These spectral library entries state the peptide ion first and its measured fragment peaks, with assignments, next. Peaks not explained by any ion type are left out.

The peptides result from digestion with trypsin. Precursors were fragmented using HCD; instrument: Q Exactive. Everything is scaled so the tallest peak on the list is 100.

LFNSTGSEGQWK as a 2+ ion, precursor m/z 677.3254
101.071 (33) <imm. Q>
120.081 (100) <imm. F>
129.102 (55) <y1-18>
130.086 (17) <y1-17>
147.112 (40) <y1>
233.164 (90) <a2>
261.158 (52) <b2>
333.191 (15) <y2>
518.272 (14) <y4>
791.363 (56) <y7>
892.412 (36) <y8>
979.441 (38) <y9>
1093.486 (65) <y10>
Probability: 0.99

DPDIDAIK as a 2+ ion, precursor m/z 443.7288
70.066 (54) <imm. P>
84.081 (26) <imm. K-17>
86.097 (87) <imm. L/I>
88.040 (11) <a1>
129.102 (100) <y1-18>
130.086 (15) <y1-17>
147.112 (34) <y1>
185.091 (36) <a2>
213.086 (16) <b2>
260.195 (13) <y2>
328.112 (10) <b3>
331.231 (9) <y3>
386.214 (45) <y7^2>
415.180 (8) <int. DIDA>
446.259 (11) <y4>
512.235 (8) <int. PDIDA>
559.339 (7) <y5>
674.367 (27) <y6>
Probability: 0.99

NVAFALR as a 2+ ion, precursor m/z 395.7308
72.081 (50) <imm. V>
86.097 (33) <imm. L/I>
87.056 (7) <a1>
120.080 (6) <imm. F>
143.117 (5) <int. VA-28>
157.132 (2) <int. AL-28>
158.092 (4) <y1-17>
171.112 (2) <int. VA>
175.118 (15) <y1>
185.128 (1) <int. AL>
186.123 (100) <a2>
191.118 (1) <int. AF-28>
214.117 (21) <b2>
219.112 (2) <int. AF>
271.174 (5) <y2-17>
285.154 (4) <b3>
288.201 (4) <y2>
290.148 (4) <int. AFA>
342.211 (3) <y3-17>
359.238 (10) <y3>
387.218 (1) <prec-17^2>
506.306 (22) <y4>
577.342 (84) <y5>
Probability: 0.99

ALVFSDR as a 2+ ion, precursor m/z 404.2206
60.045 (5) <imm. S>
72.081 (35) <imm. V>
86.097 (100) <imm. L/I>
88.040 (6) <imm. D>
112.087 (5) <imm. R-17>
120.080 (19) <imm. F>
157.133 (39) <a2>
158.092 (5) <y1-17>
175.118 (34) <y1>
185.128 (28) <b2>
377.175 (8) <y3>
524.244 (25) <y4>
623.312 (25) <y5>
Probability: 0.90

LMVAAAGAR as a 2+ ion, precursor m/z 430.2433
72.081 (33) <imm. V>
86.097 (77) <imm. L/I>
104.053 (8) <imm. M>
143.117 (19) <int. VA-28>
158.091 (2) <y1-17>
171.112 (12) <int. VA>
175.118 (13) <y1>
203.120 (8) <int. MV-28>
217.136 (97) <a2>
231.115 (4) <int. MV>
242.149 (4) <int. VAA>
245.131 (69) <b2>
286.149 (4) <y3-17>
302.151 (4) <int. MVA>
303.177 (10) <y3>
344.198 (9) <b3>
374.213 (17) <y4>
445.250 (41) <y5>
516.286 (81) <y6>
615.354 (100) <y7>
746.394 (12) <y8>
Probability: 0.99